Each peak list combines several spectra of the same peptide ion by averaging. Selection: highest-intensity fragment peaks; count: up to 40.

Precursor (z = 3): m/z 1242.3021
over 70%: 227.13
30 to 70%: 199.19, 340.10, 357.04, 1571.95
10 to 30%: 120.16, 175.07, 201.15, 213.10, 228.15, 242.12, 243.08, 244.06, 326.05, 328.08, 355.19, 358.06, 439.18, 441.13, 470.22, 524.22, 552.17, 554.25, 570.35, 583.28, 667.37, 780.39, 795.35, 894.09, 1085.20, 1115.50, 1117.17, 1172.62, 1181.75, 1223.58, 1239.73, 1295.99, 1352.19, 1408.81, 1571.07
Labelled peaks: 570.35 y4, 1239.73 y20++, 1295.99 y21++ +L, 1571.95 y26++, 227.13 b2 +IL, 340.10 b3 +L, 583.28 b5 +QD, 795.35 b7 +PD, 242.12 y2-H2O, 552.17 y4-H2O, 1223.58 y9-NH3, 894.09 b16-H2O++, 199.19 a2
Proposed peptide: ILLQDPDLLLLDEPTN[Deamidated]HVDLDTIEWLEM[Oxidation]YLK, more likely than not, 75%; else ILLQDPDLLLLDEPTN[Deamidated]HVDLDTIEW[Oxidation]LEMYLK, less likely, 15%

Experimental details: Biological source: Zea mays. Fragmentation: HCD. Fragment masses are of low resolution, good to about 0.5 m/z.